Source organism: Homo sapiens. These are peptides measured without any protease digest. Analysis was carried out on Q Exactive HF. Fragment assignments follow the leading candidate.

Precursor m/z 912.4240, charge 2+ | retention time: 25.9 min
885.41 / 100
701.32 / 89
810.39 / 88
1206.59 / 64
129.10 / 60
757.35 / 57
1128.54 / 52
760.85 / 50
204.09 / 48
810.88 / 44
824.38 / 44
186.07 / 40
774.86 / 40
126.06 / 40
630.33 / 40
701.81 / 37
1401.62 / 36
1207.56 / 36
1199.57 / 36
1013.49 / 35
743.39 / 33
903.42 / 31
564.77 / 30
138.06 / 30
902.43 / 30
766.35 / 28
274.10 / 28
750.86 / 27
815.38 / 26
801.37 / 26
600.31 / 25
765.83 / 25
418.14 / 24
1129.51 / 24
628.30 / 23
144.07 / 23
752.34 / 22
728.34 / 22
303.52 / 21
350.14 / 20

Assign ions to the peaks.
ion	m/z
b5	628.30
b6 +E	757.35
b7 +Q	885.41
b8 +K	1013.49
b9 +D	1128.54
b9^2+	564.77
b10 +A	1199.57
b12 +SD	1401.62
b12^2+	701.32
b13^2+ +F	774.86
b14^2+ +V	824.38
b13-H2O^2+	765.83
b13-NH3^2+	766.35
b14-H2O^2+	815.38
a5	600.31
precursor-H2O^2+	903.42

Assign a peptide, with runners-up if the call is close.
DLQRDEQKDASDFVAS
Estimated confidence: 99%

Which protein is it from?
Rho GTPase-activating protein 6 (ARHGAP6, O43182), residues 299 to 314.

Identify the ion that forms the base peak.
Ion: b7. m/z: 885.41. Corresponds to the first 7 residues (DLQRDEQ), charge 1+.